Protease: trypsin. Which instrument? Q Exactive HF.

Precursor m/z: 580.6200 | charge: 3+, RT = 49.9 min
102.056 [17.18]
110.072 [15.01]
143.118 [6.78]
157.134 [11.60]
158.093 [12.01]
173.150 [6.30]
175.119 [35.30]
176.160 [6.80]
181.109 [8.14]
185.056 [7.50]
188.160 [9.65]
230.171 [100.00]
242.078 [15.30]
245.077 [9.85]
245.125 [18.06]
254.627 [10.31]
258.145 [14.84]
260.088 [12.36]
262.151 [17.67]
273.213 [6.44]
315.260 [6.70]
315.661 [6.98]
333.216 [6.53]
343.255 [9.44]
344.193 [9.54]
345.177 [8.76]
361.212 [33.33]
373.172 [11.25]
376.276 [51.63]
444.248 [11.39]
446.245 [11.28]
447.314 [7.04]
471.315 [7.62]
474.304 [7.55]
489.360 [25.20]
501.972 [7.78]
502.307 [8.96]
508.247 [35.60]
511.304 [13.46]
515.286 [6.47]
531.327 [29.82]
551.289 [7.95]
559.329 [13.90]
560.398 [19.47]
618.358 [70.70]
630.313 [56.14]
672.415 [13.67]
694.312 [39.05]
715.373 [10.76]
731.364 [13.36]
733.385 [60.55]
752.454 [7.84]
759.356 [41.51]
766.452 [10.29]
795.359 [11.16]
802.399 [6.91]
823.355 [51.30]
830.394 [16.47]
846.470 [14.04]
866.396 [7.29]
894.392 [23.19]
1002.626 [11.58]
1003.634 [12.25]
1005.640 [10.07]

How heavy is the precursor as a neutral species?
That works out to 1738.838 Da: (m/z − 1.00728) × 3.

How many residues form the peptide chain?
Length: 14 residues.

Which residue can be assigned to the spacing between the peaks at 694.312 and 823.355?
The separation is 129.043, consistent with glutamate (E) at residue mass 129.043.

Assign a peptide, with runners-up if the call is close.
(+229.16)-MM(+15.99)ADEALDSGLVSR (fairly high)

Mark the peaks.
| m/z | ion |
|---|---|
| 175.119 | y1+ |
| 262.151 | y2+ |
| 474.304 | y4+ |
| 531.327 | y5+ |
| 618.358 | y6+ |
| 733.385 | y7+ |
| 846.470 | y8+ |
| 361.212 | b1+ |
| 508.247 | b2+ |
| 694.312 | b4+ |
| 823.355 | b5+ |
| 894.392 | b6+ |
| 158.093 | y1-NH3+ |
| 245.125 | y2-NH3+ |
| 344.193 | y3-NH3+ |
| 715.373 | y7-H2O+ |
| 444.248 | b2-CH4SO+ |
| 515.286 | b3-CH4SO+ |
| 630.313 | b4-CH4SO+ |
| 759.356 | b5-CH4SO+ |
| 830.394 | b6-CH4SO+ |
| 333.216 | a1+ |
| 551.289 | a3+ |
| 795.359 | a5+ |
| 866.396 | a6+ |
| 242.078 | internal-DSG-H2O |
| 245.077 | internal-DE |
| 258.145 | internal-SGL |
| 260.088 | internal-DSG |
| 373.172 | internal-LDSG |
| 102.056 | imm(E) |
| 230.171 | cleaved tag |

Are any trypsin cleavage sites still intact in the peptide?
Zero missed sites.

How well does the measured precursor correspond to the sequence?
With a calculated m/z of 580.6217, the error comes to -2.9 ppm.